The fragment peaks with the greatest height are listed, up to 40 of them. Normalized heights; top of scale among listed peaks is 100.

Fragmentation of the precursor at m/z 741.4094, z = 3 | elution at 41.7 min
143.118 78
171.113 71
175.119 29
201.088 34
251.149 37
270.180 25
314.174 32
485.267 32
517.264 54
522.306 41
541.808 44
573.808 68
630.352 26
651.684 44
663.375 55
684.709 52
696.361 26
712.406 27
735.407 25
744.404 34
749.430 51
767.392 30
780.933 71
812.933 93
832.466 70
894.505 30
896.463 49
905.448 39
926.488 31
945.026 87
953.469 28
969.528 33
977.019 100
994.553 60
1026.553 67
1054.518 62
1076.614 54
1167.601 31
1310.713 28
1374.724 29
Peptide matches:
- AVVTNLHLLDLHM[Oxidation]QVSLFR (confidence 99%)
PTMs: oxidation on M13; Molecular formula: C100H164N28O27S; Monoisotopic mass: 2221.2041 Da; Error: +1.0 ppm; Matched intensity: 79%; Bonds covered: 13 of 18; Order not fixed by the main ion series: A1-V2, L9-D10, Q14-V15, S16-F18
Explained peaks:
143.118 78 a2
171.113 71 b2
175.119 29 y1
201.088 34 ?
251.149 37 internal-LH
270.180 25 b3
314.174 32 ?
485.267 32 b5
517.264 54 y8++
522.306 41 y4
541.808 44 y9-CH4SO++
573.808 68 y9++
630.352 26 ?
651.684 44 y16+++
663.375 55 ?
684.709 52 y17+++
696.361 26 ?
712.406 27 y12-CH4SO++
735.407 25 b7
744.404 34 y12++
749.430 51 y6
767.392 30 ?
780.933 71 y13-CH4SO++
812.933 93 y13++
832.466 70 y7-CH4SO
894.505 30 ?
896.463 49 y7
905.448 39 ?
926.488 31 y15++
945.026 87 y16-CH4SO++
953.469 28 ?
969.528 33 y8-CH4SO
977.019 100 y16++
994.553 60 y17-CH4SO++
1026.553 67 y17++
1054.518 62 ?
1076.614 54 b10
1167.601 31 ?
1310.713 28 y11-CH4SO
1374.724 29 y11

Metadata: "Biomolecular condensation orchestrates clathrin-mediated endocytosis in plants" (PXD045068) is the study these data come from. Biological source: Arabidopsis thaliana. The peptides come from proteins digested with trypsin. The spectra were recorded on Q Exactive.